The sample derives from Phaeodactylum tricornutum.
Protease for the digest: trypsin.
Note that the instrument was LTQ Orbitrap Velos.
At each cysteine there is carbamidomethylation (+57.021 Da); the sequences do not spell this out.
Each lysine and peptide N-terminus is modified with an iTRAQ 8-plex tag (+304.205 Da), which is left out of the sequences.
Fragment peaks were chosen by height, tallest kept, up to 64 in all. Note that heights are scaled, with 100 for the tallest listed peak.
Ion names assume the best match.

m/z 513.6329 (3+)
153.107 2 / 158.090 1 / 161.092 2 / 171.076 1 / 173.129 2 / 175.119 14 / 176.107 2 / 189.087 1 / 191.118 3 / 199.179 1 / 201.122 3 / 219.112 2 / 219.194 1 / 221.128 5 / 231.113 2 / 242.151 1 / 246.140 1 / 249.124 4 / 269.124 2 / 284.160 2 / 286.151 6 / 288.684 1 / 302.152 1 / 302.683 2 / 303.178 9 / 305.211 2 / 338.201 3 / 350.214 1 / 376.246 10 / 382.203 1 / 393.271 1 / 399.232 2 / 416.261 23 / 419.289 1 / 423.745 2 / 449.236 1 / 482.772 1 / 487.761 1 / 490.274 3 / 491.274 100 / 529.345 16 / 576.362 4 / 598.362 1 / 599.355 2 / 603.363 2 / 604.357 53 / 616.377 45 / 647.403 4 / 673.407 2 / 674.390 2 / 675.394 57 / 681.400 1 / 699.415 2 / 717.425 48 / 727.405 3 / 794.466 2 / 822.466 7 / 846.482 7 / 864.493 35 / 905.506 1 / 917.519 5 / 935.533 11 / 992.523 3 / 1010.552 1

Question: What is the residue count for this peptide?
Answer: It has 11 residues.

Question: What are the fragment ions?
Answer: 175.119 = y1 +R | 303.178 = y2 +Q | 416.261 = y3 +L | 529.345 = y4 +L | 616.377 = y5 +S | 717.425 = y6 +T | 864.493 = y7 +F | 935.533 = y8 +A | 376.246 = b1 +A | 491.274 = b2 +D | 604.357 = b3 +I | 675.394 = b4 +A | 822.466 = b5 +F | 1010.552 = b7 +TS | 158.090 = y1-17 | 286.151 = y2-17 | 399.232 = y3-17 | 598.362 = y5-18 | 599.355 = y5-17 | 699.415 = y6-18 | 350.214 = y6-18^2 | 846.482 = y7-18 | 423.745 = y7-18^2 | 917.519 = y8-18 | 905.506 = b6-18 | 992.523 = b7-18 | 576.362 = a3 | 647.403 = a4 | 794.466 = a5 | 161.092 = TS-28 internal | 171.076 = TS-18 internal | 173.129 = SL-28 internal | 189.087 = TS internal | 191.118 = AF-28 internal | 201.122 = SL internal | 219.112 = AF internal | 221.128 = FT-28 internal | 231.113 = FT-18 internal | 242.151 = LQ internal | 249.124 = FT internal | 449.236 = FTSL internal | 305.211 = whole tag

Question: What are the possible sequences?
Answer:
  ADIAFTSLLQR	secure